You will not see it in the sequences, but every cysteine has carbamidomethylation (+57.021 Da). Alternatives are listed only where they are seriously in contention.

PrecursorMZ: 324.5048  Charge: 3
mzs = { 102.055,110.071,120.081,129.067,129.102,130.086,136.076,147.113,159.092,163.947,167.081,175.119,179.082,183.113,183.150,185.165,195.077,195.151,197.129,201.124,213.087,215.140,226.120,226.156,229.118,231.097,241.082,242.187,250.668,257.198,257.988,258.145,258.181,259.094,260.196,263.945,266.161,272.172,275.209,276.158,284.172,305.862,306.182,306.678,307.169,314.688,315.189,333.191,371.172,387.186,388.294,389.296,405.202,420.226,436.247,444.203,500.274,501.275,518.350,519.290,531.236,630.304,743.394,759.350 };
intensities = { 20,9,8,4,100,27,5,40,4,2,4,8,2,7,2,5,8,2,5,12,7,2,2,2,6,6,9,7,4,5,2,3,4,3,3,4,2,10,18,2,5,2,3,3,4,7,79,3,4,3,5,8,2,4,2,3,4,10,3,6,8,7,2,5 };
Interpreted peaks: 102.06 is imm(E) | 110.07 is imm(H) | 129.10 is y1-H2O | 130.09 is y1-NH3 | 147.11 is y1 | 185.17 is a2 | 195.15 is b2-H2O | 266.16 is y2-H2O | 284.17 is y2 | 371.17 is y6-H2O++ | 444.20 is y3 | 531.24 is y4 | 630.30 is y5 | 759.35 is y6
Peptide candidates:
* IVEVSCHK | near certain
Mods: only the fixed ones | Chemical formula: C41H70N12O13S | Calculated monoisotopic mass: 970.4906 Da | Error: +2.0 ppm | Share of listed intensity explained: 43% | Bonds covered: 6 of 7 | Observed mass: 970.493 Da

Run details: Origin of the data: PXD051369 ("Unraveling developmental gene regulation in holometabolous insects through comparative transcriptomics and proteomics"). Source organism: Bombyx mori. The sample: material: whole animal; time: pupa, day 3 post-pupation; stage: pupa. Cleaved with trypsin. Tandem mass spectra were obtained on Orbitrap Exploris 480 by means of HCD fragmentation.